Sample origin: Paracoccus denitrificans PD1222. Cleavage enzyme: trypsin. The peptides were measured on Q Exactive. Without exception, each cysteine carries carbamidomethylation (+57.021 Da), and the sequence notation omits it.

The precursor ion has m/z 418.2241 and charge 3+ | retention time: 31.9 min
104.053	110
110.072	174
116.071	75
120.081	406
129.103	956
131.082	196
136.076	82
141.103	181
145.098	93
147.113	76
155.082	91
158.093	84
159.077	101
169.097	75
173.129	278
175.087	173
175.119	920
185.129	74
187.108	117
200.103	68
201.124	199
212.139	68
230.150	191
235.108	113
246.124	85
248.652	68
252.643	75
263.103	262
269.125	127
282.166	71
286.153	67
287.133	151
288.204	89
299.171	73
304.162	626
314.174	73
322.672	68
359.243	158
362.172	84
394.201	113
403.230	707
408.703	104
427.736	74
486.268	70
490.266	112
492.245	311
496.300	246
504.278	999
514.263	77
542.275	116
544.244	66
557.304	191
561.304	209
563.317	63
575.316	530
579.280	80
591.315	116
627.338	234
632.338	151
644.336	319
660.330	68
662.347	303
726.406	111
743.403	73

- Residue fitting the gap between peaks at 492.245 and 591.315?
  Gap: 99.070 | Match: valine (V) | Residue mass: 99.068

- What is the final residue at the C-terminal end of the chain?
  The residue is arginine (R).

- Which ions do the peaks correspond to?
  175.12 = y1 | 304.16 = y2 | 403.23 = y3 | 504.28 = y4 | 252.64 = y4^2 | 575.32 = y5 | 662.35 = y6 | 230.15 = b2 | 492.25 = b4 | 591.32 = b5 | 158.09 = y1-NH3 | 286.15 = y2-H2O | 287.13 = y2-NH3 | 486.27 = y4-H2O | 557.30 = y5-H2O | 644.34 = y6-H2O | 322.67 = y6-H2O^2 | 743.40 = y7-H2O | 212.14 = b2-H2O | 660.33 = b6-H2O | 563.32 = a5 | 131.08 = int(SA-CO) | 159.08 = int(SA) | 173.13 = int(TV-CO) | 187.11 = int(VS) | 201.12 = int(TV) | 235.11 = int(FD-CO) | 263.10 = int(FD) | 362.17 = int(FDV) | 490.27 = int(KFDV) | 120.08 = immonium F

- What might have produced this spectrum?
  TKFDVSATVER
Conf.: near certain, 98%
Probable second peptide in the scan: APGGDGAVMHALR (3+), giving 169.10 = b2 | 288.20 = y2 | 359.24 = y3 | 496.30 = y4 | 627.34 = y5 | 726.41 = y6